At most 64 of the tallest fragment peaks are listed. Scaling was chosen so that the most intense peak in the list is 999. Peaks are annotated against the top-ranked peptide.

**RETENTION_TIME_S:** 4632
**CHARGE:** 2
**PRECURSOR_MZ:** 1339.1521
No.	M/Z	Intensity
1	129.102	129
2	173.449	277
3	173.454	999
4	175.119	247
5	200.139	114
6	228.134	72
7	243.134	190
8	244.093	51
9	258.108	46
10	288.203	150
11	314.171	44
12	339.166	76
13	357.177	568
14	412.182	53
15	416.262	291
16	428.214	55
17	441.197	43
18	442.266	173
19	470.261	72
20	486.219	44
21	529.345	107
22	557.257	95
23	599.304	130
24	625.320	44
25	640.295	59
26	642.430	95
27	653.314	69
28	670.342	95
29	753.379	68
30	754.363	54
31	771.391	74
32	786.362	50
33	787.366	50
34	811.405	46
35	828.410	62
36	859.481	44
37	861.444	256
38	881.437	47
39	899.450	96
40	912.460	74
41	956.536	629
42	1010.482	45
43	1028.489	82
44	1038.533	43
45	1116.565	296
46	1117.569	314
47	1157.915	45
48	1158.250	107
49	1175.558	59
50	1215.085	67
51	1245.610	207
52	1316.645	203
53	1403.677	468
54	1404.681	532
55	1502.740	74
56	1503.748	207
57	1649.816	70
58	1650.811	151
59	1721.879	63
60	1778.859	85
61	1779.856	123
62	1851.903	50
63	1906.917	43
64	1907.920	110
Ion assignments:
mz,ion
175.119,y1 +R
288.203,y2 +L
416.262,y3 +Q
529.345,y4 +I
642.430,y5 +L
859.481,y7 +GC[Carbamidomethyl]
956.536,y8 +P
1116.565,y9 +C[Carbamidomethyl]
1245.610,y10 +E
1316.645,y11 +A
1403.677,y12 +S
1502.740,y13 +V
1649.816,y14 +F
1778.859,y15 +E
1906.917,y17 +GA
243.134,b2 +LE
357.177,b3 +N
470.261,b4 +I
599.304,b5 +E
670.342,b6 +A
771.391,b7 +T
828.410,b8 +G
899.450,b9 +A
1028.489,b10 +E
1175.558,b11 +F
339.166,b3-H2O
653.314,b6-NH3
753.379,b7-H2O
754.363,b7-NH3
881.437,b9-H2O
1010.482,b10-H2O
442.266,a4
200.139,int(NI-CO)
228.134,int(NI)
244.093,int(EN)
258.108,int(GAE)
314.171,int(IEA)
428.214,int(NIEA)
486.219,int(ENIE)
1117.569,y9 iso1
1404.681,y12 iso1
1779.856,y15 iso1
Likeliest peptide: LENIEATGAEFVSAEC[Carbamidomethyl]PGC[Carbamidomethyl]LIQLR
Certainty: high
Molecular formula: C114H185N31O39S2
Calculated mass: 2676.2887 Da
Mass error: +0.3 ppm
Intensity explained: 68%
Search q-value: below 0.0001
Organism: Sulfurospirillum multivorans
Neutral mass: 2676.290 Da
Residues the ladder does not order: L1-E2, G18-C19

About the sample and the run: Species in the dataset: Sulfurospirillum multivorans and Sulfurospirillum cavolei NBRC 109482. Experimental condition: material: cells; extract: crude extract, short SDS gel cleanup. Enzyme used for proteolysis: trypsin. Instrument = Orbitrap Fusion; fragmentation = HCD.